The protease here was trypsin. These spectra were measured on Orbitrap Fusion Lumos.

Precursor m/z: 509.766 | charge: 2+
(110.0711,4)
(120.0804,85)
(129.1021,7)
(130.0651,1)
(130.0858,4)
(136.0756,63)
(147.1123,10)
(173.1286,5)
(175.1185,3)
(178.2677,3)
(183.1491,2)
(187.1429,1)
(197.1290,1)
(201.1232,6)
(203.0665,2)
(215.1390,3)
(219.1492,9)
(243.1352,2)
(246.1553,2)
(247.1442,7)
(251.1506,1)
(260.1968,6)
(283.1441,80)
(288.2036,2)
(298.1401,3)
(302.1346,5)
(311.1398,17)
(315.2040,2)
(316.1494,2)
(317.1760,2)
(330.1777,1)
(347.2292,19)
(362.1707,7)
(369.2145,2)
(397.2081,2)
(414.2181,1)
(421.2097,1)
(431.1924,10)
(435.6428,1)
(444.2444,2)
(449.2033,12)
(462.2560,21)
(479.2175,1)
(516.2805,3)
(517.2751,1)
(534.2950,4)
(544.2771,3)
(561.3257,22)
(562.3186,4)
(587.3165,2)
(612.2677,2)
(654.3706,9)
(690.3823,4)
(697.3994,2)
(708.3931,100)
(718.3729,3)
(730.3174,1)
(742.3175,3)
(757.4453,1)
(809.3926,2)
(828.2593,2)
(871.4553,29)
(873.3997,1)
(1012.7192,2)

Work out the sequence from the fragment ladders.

Given a precursor m/z of 509.766 and a charge of 2+, the neutral mass equals 1017.517 Da.

Start at 19.018 (water plus a proton) and follow the y series from the C-terminus:
y1 147.1123: +128.0945 = K
y2 260.1968: +113.0845 = L/I
y3 347.2292: +87.0324 = S
y4 462.2560: +115.0268 = D
y5 561.3257: +99.0697 = V
y6 708.3931: +147.0674 = F
y7 871.4553: +163.0622 = Y
How far from the last y ion to MH+? 147.07 = F

With a calculated mass of 1017.517 Da, FYFVDSLK is the matched peptide. The ladders do not distinguish L from I.

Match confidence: near certain, 99%
Peaks accounted for: imm. F at 120.0804, y1-H2O at 129.1021, y1-NH3 at 130.0858, imm. Y at 136.0756, y1 at 147.1123, SL-CO internal at 173.1286, SL internal at 201.1232, DS internal at 203.0665, FV-CO internal at 219.1492, FV internal at 247.1442, y2 at 260.1968, a2 at 283.1441, DSL-H2O internal at 298.1401, VDS internal at 302.1346, b2 at 311.1398, DSL internal at 316.1494, y3 at 347.2292, FVD internal at 362.1707, y4-H2O at 444.2444, FVDS internal at 449.2033, y4 at 462.2560, y5 at 561.3257, y6-H2O at 690.3823, y6 at 708.3931, y7 at 871.4553